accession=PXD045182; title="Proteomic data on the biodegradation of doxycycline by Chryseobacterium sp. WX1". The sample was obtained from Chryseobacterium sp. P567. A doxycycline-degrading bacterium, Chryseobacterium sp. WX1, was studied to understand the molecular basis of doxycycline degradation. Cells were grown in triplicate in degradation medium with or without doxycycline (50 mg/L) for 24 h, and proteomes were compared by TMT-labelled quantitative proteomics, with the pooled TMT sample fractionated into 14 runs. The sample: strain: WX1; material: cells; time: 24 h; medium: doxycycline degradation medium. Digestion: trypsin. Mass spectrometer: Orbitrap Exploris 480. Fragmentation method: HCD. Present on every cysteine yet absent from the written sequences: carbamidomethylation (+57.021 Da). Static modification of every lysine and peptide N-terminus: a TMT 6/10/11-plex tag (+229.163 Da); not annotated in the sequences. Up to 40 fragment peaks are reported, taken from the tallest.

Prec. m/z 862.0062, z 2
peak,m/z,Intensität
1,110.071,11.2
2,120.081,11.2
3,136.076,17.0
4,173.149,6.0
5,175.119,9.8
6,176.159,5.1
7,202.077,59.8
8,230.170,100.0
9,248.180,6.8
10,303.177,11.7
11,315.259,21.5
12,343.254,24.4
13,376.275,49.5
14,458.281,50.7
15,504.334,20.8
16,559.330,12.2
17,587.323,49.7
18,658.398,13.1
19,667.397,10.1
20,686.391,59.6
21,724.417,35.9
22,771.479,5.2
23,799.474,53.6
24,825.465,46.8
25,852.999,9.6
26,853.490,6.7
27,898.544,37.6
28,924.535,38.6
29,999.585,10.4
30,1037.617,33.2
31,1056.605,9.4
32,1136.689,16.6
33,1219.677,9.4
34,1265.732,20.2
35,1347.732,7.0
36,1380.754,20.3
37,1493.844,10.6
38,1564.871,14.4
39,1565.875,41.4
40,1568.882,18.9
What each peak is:
376.28	y1 +K
504.33	y2 +Q
667.40	y3 +Y
724.42	y4 +G
825.47	y5 +T
924.54	y6 +V
1037.62	y7 +I
1136.69	y8 +V
1265.73	y9 +E
1380.75	y10 +D
343.25	b1 +I
458.28	b2 +D
587.32	b3 +E
686.39	b4 +V
799.47	b5 +I
898.54	b6 +V
999.59	b7 +T
1056.61	b8 +G
1219.68	b9 +Y
1347.73	b10 +Q
315.26	a1
559.33	a3
658.40	a4
771.48	a5
853.00	prec-H2O 2+
853.49	prec-NH3 2+
136.08	imm. Y
230.17	intact tag
Peptide candidates:
  IDEVIVTGYQK, 99%
Elemental formula: C73[13C]8H133N15[15N]2O23 | Calculated monoisotopic mass: 1721.9969 Da | Bonds covered: 10 of 10 | From protein: SusC/RagA family TonB-linked outer membrane protein (EU348_04210, A0A411DJ50) | Protein positions: 36-46 | Measured neutral mass: 1721.998 Da | Residues the ladder does not order: none